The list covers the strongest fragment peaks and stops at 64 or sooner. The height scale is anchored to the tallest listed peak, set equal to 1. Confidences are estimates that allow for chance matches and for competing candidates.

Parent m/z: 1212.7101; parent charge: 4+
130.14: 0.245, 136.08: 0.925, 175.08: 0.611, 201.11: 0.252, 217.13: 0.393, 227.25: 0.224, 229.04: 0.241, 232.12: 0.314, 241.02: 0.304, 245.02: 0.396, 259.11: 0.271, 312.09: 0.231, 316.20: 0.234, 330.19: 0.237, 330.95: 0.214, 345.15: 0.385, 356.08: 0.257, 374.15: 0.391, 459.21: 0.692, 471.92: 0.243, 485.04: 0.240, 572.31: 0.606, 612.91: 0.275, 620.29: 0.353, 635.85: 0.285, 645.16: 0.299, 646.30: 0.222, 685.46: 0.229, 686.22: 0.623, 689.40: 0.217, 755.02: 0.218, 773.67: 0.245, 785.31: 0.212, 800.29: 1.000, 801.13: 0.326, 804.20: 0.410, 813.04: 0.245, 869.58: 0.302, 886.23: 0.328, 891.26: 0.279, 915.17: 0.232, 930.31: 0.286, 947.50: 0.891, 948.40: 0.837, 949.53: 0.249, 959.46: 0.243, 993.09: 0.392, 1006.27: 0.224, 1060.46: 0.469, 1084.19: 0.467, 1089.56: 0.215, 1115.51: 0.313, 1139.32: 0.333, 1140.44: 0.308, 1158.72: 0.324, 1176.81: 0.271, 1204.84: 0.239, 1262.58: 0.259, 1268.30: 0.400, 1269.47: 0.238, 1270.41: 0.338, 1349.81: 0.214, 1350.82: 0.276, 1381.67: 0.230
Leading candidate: none found
Precursor neutral mass: 4846.811 Da

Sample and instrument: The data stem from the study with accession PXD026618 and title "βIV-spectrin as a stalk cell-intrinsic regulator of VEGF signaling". Sample organism: Mus musculus. Sample details: material: endothelial cells; extract: phosphopeptide enrichment, TiO2. Instrument | Orbitrap Fusion Lumos. Fragment tolerance: 0.5 m/z.